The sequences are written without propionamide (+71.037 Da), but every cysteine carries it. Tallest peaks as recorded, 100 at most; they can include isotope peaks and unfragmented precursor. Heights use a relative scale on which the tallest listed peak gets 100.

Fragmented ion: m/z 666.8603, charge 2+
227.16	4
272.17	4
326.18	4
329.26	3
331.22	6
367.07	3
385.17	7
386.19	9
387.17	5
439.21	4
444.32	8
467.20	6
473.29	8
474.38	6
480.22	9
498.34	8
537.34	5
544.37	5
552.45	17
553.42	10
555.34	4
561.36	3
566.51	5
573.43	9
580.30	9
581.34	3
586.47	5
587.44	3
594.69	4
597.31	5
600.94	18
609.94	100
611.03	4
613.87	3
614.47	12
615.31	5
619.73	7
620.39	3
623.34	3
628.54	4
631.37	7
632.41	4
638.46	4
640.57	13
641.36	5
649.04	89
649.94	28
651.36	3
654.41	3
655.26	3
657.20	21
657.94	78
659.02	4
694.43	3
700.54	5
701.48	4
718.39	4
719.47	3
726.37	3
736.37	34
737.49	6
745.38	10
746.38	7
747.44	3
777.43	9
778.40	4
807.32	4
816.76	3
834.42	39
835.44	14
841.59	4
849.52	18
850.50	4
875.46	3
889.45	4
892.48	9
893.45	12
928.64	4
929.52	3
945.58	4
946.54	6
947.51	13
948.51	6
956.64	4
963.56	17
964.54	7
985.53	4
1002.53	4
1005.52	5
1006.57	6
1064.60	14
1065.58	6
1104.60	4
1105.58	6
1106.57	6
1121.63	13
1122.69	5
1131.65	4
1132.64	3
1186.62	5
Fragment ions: 331.22 y3; 444.32 y4; 573.43 y5; 736.37 y6; 849.52 y7; 963.56 y8; 1064.60 y9; 1121.63 y10; 609.94 y11 2+; 597.31 b6; 889.45 b8; 1002.53 b9; 1186.62 b11; 555.34 y5-H2O; 718.39 y6-H2O; 945.58 y8-H2O; 946.54 y8-NH3; 473.29 y8-H2O 2+; 1104.60 y10-NH3; 552.45 y10-H2O 2+; 600.94 y11-H2O 2+; 467.20 b5-NH3; 580.30 b6-NH3; 985.53 b9-NH3; 657.94 precursor-H2O 2+; 581.34 b6-NH3 isotope; 737.49 y6 isotope; 850.50 y7 isotope; 964.54 y8 isotope; 1065.58 y9 isotope; 1122.69 y10 isotope
Leading candidate: NPGTNLYEIALK
Confidence: confident, 99%
Modifications: none
Calculated monoisotopic mass: 1331.7085 Da
Error: -1.9 ppm
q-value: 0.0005
Measured neutral mass: 1331.706 Da
Residues whose order the peaks leave open: A10-L11

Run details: Sample details: run type: fraction series; organism: Methanosaeta and Candidatus Velamenicoccus archaeovorus (enrichment culture); material: cells; medium: methanogenic medium with limonene as carbon source; fraction: gel slice 10. The protein sample was treated with trypsin for digestion. Fragmentation was carried out by CID, with LTQ Orbitrap Velos as the instrument. Fragment tolerance: 0.5 m/z.